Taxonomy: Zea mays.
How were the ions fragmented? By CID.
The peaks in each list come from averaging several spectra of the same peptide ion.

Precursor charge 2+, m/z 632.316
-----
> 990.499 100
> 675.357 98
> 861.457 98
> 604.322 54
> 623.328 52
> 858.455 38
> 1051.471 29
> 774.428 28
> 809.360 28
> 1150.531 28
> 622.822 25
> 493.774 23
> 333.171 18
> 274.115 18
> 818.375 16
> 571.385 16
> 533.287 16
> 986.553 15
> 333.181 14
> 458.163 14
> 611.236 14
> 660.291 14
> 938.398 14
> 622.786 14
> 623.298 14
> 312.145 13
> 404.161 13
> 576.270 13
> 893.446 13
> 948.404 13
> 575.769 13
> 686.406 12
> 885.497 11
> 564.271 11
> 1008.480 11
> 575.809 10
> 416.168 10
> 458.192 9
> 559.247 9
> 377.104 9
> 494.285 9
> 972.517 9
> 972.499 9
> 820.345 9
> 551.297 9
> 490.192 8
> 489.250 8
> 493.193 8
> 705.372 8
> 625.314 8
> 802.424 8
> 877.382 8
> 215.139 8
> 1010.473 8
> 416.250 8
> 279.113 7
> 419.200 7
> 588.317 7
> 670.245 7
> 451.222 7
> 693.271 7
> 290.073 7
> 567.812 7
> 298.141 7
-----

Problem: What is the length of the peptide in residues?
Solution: The peptide has 12 residues.

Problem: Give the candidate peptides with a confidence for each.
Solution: LC[Carbamidomethyl]ESVAASLEGK
Certainty: almost certain
Runners-up: none found

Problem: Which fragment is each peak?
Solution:
| m/z | ion |
|---|---|
| 990.499 | y10 |
| 675.357 | y7 |
| 861.457 | y9 |
| 604.322 | y6 |
| 774.428 | y8 |
| 1150.531 | y11 |
| 333.171 | y3 |
| 274.115 | b2 |
| 818.375 | b8 |
| 533.287 | y5 |
| 660.291 | b6 |
| 623.298 | parent-H2O++ |
| 576.270 | y11++ 13C |
| 575.769 | y11++ |
| 377.104 | int(C[Carbamidomethyl]ES) |
| 972.499 | y10-H2O |
| 490.192 | b4 |
| 290.073 | int(C[Carbamidomethyl]E) |